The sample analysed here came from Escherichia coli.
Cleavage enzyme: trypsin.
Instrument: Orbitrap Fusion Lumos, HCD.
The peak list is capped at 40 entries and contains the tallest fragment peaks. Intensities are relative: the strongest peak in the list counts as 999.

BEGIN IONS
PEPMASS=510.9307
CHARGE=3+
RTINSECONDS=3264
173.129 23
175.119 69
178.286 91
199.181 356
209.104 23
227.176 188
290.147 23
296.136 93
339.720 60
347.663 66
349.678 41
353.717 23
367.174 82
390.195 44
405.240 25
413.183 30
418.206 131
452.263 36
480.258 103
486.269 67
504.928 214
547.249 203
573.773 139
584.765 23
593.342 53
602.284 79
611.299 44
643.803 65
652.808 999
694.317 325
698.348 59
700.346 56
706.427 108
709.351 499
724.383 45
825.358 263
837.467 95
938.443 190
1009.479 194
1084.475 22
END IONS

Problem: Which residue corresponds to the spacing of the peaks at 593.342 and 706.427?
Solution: Delta = 113.085; match: leucine or isoleucine (L/I) (residue mass 113.084).

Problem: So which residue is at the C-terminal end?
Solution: R = arginine.

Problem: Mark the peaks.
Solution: y1 175.119 | a2 199.181 | int(HA) 209.104 | b2 227.176 | y2 290.147 | int(TGH) 296.136 | y5 2+ 347.663 | b7 2+ 353.717 | int(TGHA) 367.174 | y6 2+ 413.183 | y3 418.206 | precursor-H2O 3+ 504.928 | y4 547.249 | y9 2+ 573.773 | b6 593.342 | y10 2+ 602.284 | y11-H2O 2+ 643.803 | y11 2+ 652.808 | y5 694.317 | y12-H2O 2+ 700.346 | b7 706.427 | y12 2+ 709.351 | y6 825.358 | b8 837.467 | y7 938.443 | y8 1009.479

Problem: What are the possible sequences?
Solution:
  ILTGHALMFEQDR (prob. 0.99)

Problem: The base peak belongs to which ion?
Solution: At m/z 652.808: y11 2+, corresponding to the last 11 residues (TGHALMFEQDR), charge 2+.